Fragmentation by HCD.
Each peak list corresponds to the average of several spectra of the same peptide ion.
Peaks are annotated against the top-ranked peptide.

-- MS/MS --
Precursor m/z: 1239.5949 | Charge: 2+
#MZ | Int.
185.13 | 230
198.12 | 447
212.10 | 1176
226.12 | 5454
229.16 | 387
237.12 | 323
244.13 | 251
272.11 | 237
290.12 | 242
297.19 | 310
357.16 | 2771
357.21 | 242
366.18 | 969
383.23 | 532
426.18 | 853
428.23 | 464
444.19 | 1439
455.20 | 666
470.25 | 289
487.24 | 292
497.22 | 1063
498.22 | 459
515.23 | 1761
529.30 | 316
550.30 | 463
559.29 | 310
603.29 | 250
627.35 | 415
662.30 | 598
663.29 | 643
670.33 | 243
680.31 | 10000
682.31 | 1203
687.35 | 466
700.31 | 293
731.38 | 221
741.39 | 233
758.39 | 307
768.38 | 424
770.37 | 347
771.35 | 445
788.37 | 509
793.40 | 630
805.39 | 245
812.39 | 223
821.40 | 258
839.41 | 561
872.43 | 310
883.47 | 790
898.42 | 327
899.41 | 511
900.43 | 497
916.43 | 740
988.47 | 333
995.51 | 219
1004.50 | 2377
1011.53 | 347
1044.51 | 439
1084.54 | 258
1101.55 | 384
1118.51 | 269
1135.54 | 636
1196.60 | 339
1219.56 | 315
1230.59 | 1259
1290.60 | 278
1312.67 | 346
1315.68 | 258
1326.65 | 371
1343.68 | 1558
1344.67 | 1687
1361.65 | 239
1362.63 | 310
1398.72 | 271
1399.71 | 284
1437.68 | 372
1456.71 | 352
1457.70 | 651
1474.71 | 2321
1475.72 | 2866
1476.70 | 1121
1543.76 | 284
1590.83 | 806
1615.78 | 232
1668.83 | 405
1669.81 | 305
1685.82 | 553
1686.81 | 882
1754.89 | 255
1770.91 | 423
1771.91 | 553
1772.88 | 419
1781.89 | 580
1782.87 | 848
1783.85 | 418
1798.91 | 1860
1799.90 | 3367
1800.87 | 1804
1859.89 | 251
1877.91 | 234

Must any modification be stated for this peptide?
No, nothing to report.

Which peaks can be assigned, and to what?
185.13 (b2); 198.12 (internal-PQ-CO); 212.10 (internal-PN); 226.12 (internal-PQ); 237.12 (y2); 244.13 (internal-AAT); 272.11 (internal-MSA-H2O); 290.12 (internal-MSA); 357.16 (internal-PQM); 357.21 (b4); 444.19 (internal-PQMS); 455.20 (y4); 470.25 (b5-H2O); 515.23 (internal-PQMSA); 550.30 (internal-PNIPQ); 603.29 (b6); 662.30 (y6-H2O); 663.29 (y6-NH3); 680.31 (y6); 700.31 (b7-NH3); 771.35 (b8-NH3); 788.37 (b8); 793.40 (y7); 898.42 (b9-H2O); 899.41 (b9-NH3); 916.43 (b9); 1004.50 (y9); 1044.51 (b10); 1101.55 (b11); 1118.51 (y10-NH3); 1135.54 (y10); 1230.59 (b12); 1315.68 (a13); 1326.65 (b13-NH3); 1343.68 (b13); 1344.67 (b13+i); 1456.71 (b14-H2O); 1457.70 (b14-NH3); 1474.71 (b14); 1475.72 (b14+i); 1476.70 (b14+2i); 1685.82 (b16); 1686.81 (b16+i); 1770.91 (a17); 1771.91 (a17+i); 1781.89 (b17-NH3); 1782.87 (b17-NH3+i); 1783.85 (b17-NH3+2i); 1798.91 (b17); 1799.90 (b17+i); 1800.87 (b17+2i)

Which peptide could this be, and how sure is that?
  IAATMDNAQKGEIMPNIPQMSAF (prob. 99%)

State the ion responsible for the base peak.
The peak at m/z 680.31 comes from y6, that is, the last 6 residues (PQMSAF), charge 1+.

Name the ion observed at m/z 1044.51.
Assignment for m/z 1044.51: b10, i.e. the first 10 residues (IAATMDNAQK), charge 1+.